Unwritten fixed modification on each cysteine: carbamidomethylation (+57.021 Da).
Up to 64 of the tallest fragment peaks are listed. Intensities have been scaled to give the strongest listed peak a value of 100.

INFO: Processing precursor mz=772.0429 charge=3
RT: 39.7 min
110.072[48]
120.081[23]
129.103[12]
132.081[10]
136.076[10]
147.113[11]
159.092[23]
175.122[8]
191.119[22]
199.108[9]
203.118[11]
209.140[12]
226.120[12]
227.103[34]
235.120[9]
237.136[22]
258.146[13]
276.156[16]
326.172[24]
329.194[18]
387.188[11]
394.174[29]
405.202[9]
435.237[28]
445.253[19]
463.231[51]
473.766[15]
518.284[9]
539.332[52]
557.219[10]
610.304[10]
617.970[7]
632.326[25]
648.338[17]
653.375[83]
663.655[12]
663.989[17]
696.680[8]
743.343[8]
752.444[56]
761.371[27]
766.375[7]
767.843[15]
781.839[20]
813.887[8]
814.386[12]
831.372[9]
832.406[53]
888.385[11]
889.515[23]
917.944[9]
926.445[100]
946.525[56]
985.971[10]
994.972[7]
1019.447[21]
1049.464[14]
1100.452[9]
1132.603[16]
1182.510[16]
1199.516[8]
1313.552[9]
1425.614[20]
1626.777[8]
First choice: PEVHPQSEDYWGHVNPIGPR
Estimated confidence: almost certain
PTMs: none | Molecular formula: C104H148N30O31 | Explained intensity: 71% | Bond coverage: 13 of 19 | Residues the ladder does not order: P1-E2, P5-Q6, S7-D9, P16-I17, G18-P19
Peak assignments: y(1) at 175.122 | y(3) at 329.194 | y(5) at 539.332 | y(6) at 653.375 | y(7) at 752.444 | y(8) 2+ at 445.253 | y(9) at 946.525 | y(9) 2+ at 473.766 | y(10) at 1132.603 | y(11) 2+ at 648.338 | y(14) at 1626.777 | y(14) 2+ at 813.887 | y(16) 2+ at 926.445 | y(17) 2+ at 994.972 | y(17) 3+ at 663.655 | y(18) 3+ at 696.680 | b(2) at 227.103 | b(3) at 326.172 | b(4) at 463.231 | b(9) at 1019.447 | b(10) at 1182.510 | b(12) at 1425.614 | b(13) 2+ at 781.839 | b(14) 2+ at 831.372 | y(13)-H2O 2+ at 761.371 | y(17)-H2O 2+ at 985.971 | a(2) at 199.108 | a(4) at 435.237 | internal VH-CO at 209.140 | internal PQ at 226.120 | internal HP at 235.120 | internal VH at 237.136 | internal PQSED at 557.219 | imm. H at 110.072 | imm. Y at 136.076 | imm. W at 159.092 | y(17) 3+ 13C at 663.989 | y(14) 2+ 13C at 814.386

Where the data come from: Taxonomy: Homo sapiens. Fragmented using HCD.